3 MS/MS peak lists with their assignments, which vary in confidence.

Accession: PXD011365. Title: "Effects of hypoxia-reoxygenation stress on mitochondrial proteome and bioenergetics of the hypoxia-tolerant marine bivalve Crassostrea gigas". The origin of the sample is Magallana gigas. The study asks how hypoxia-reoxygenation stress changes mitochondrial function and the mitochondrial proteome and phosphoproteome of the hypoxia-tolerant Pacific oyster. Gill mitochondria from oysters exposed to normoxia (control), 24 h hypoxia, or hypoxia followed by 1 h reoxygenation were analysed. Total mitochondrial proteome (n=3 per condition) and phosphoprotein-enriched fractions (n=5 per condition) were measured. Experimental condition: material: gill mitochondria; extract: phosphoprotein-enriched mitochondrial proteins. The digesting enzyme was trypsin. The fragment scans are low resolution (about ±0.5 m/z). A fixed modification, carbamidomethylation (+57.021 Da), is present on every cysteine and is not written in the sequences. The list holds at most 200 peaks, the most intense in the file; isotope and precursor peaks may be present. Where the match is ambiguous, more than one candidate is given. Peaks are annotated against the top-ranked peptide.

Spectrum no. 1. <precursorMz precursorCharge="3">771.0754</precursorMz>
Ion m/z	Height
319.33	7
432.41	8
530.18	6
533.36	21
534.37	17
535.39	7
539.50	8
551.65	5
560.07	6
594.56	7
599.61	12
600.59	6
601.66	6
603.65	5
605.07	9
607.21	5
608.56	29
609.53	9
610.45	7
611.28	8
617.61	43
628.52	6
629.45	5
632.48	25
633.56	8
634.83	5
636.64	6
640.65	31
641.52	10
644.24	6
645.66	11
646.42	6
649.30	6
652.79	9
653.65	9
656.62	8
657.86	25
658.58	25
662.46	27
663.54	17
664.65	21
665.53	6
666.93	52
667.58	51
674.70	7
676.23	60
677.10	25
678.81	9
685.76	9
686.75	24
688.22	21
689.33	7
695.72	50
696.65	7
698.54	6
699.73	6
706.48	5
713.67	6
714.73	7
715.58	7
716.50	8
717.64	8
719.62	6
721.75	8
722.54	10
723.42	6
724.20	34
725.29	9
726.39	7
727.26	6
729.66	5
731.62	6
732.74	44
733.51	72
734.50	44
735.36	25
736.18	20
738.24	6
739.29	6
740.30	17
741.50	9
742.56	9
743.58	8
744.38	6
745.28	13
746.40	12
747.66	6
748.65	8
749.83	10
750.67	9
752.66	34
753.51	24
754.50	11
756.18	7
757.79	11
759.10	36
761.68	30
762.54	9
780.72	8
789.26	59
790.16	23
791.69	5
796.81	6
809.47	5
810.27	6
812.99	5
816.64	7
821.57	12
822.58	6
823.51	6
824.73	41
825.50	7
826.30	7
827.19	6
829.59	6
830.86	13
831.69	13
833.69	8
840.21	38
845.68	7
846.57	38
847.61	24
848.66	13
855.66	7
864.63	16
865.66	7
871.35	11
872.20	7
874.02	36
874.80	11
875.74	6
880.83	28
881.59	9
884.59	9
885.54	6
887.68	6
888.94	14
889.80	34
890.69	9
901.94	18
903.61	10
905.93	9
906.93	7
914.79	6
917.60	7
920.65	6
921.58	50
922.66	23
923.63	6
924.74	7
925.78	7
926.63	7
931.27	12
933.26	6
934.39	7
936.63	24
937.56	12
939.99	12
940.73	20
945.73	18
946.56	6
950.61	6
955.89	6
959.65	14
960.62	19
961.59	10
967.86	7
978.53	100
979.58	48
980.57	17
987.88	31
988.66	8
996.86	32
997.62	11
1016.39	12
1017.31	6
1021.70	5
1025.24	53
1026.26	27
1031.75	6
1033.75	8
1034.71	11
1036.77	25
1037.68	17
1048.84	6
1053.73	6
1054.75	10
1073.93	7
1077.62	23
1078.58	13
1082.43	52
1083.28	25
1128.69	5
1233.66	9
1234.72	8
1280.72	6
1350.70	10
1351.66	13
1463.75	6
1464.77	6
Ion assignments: y3+ +GDK (319.33) | y4+ +I (432.41) | y5+ +T (533.36) | y6+ +V (632.48) | y7+ +T (733.51) | y8+ +M (864.63) | y9+ +G (921.58) | y10+ +G (978.53) | y11+ +V (1077.62) | y11++ (539.50) | y14++ +PSL (688.22) | b6+ (722.54) | b7+ +V (821.57) | b8+ +D (936.63) | b9+ +P (1033.75) | b11+ +SL (1233.66) | b11++ (617.61) | b12++ +V (666.93) | b13++ +G (695.72) | b14++ +G (724.20) | b15++ +M (789.26) | b16++ +T (840.21) | b17++ +V (889.80) | b18++ +T (939.99) | b19++ +I (996.86) | b20++ +G (1025.24) | b21++ +D (1082.43) | y6+ M+1 (633.56) | b6+ M+1 (723.42) | y7+ M+1 (734.50) | b7+ M+1 (822.58) | y8+ M+1 (865.66) | y9+ M+1 (922.66) | b8+ M+1 (937.56) | y10+ M+1 (979.58) | y11+ M+1 (1078.58) | b11+ M+1 (1234.72)
Peptide call: LHLQTEVDPSLVGGMTVTIGDK at M+1 [0.90]
Intensity explained: 35%

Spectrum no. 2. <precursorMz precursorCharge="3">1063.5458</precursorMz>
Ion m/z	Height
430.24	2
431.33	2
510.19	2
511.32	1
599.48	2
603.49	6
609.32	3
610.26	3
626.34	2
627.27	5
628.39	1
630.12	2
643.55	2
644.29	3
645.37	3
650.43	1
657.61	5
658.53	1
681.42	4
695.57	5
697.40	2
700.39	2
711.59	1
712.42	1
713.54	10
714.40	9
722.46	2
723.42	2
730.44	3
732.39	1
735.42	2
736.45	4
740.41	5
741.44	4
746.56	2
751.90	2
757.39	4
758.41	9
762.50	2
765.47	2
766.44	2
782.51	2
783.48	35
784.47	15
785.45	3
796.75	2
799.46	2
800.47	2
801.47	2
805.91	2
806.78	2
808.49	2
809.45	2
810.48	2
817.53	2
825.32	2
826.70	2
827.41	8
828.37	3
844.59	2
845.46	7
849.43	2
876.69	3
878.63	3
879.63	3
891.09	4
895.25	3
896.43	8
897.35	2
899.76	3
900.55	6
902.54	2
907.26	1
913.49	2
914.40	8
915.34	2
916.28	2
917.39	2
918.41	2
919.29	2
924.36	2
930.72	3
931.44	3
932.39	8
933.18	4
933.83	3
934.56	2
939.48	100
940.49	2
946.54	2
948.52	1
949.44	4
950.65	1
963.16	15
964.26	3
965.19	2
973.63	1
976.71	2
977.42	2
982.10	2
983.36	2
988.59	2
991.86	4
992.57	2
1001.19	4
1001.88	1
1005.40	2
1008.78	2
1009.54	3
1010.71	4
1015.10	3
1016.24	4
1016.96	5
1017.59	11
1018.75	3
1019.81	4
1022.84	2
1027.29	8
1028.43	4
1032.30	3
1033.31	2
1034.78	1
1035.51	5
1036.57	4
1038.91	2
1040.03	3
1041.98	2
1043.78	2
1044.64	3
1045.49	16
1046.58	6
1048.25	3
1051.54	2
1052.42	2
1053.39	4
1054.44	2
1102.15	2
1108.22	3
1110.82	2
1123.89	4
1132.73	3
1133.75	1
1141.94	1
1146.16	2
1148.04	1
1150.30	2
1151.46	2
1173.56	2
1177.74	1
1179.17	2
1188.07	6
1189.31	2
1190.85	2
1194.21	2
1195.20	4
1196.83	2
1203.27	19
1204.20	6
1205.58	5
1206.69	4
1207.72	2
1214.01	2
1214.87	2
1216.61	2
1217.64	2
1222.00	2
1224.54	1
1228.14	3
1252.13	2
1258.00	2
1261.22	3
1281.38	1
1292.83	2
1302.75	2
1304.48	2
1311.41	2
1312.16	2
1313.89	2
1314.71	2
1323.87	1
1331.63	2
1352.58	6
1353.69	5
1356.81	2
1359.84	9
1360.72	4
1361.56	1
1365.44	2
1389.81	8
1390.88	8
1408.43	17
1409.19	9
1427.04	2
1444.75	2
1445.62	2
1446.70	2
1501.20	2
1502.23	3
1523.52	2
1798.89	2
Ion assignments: none
Peptide call: none found

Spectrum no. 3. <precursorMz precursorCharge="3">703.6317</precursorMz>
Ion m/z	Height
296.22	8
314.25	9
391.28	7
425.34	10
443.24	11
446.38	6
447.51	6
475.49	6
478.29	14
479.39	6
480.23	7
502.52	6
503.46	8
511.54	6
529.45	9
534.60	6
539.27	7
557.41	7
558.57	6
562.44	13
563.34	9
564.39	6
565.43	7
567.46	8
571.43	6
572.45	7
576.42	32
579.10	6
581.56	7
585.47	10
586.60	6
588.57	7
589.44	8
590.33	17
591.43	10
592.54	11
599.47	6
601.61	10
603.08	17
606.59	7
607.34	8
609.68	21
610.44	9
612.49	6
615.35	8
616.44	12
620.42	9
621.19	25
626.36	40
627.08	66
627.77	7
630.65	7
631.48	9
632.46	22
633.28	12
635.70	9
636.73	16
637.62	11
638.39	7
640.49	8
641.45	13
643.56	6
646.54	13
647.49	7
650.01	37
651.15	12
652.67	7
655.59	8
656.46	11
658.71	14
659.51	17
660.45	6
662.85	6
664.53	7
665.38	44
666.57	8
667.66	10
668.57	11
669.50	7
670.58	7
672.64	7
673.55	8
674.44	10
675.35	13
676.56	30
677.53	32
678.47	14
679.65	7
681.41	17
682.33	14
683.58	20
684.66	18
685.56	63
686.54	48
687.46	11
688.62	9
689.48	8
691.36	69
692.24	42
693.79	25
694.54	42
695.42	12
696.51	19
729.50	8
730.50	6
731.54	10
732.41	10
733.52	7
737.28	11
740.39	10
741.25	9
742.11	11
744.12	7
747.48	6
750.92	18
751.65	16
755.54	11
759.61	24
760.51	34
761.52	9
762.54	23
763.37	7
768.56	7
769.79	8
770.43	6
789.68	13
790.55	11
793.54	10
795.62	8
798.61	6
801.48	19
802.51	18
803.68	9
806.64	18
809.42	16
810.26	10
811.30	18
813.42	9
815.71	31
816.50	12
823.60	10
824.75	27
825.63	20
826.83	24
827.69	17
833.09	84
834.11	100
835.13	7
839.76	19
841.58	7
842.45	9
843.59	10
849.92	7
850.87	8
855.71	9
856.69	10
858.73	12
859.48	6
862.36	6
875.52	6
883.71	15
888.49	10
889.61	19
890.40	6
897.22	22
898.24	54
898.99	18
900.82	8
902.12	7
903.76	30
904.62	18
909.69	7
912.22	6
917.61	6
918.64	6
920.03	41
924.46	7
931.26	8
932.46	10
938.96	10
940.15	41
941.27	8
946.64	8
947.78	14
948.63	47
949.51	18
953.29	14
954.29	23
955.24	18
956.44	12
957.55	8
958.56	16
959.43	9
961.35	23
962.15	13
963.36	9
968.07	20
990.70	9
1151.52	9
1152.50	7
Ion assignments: none
Peptide call: no reliable match